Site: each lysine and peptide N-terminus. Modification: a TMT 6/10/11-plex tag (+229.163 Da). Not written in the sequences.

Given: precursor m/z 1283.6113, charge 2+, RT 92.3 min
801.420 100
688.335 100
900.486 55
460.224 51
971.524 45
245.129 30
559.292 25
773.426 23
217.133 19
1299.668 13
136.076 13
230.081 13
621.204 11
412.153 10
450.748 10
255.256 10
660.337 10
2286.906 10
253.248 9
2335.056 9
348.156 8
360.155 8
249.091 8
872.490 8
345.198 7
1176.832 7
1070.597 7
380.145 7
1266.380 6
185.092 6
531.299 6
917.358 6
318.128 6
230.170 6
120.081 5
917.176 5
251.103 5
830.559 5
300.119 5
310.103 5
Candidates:
* DDVELVAVNDPFITTDYM(+15.99)TY, high
Precursor mass error: +1.8 ppm; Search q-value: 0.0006
Peak identities: 345.198 = b1+, 460.224 = b2+, 559.292 = b3+, 688.335 = b4+, 801.420 = b5+, 900.486 = b6+, 971.524 = b7+, 1070.597 = b8+, 1299.668 = b10+, 412.153 = y3-H2O+, 531.299 = a3+, 660.337 = a4+, 773.426 = a5+, 872.490 = a6+, 217.133 = int. PF-CO, 245.129 = int. PF, 249.091 = int. M(+15.99)T, 300.119 = int. TTD-H2O, 318.128 = int. TTD, 360.155 = int. DPF, 380.145 = int. TDY, 120.081 = immonium F, 136.076 = immonium Y, 230.170 = intact tag

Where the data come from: Species: Lathyrus oleraceus subsp. oleraceus. Sample conditions: material: seed protein isolate. The sample was digested using trypsin. Recorded on Q Exactive.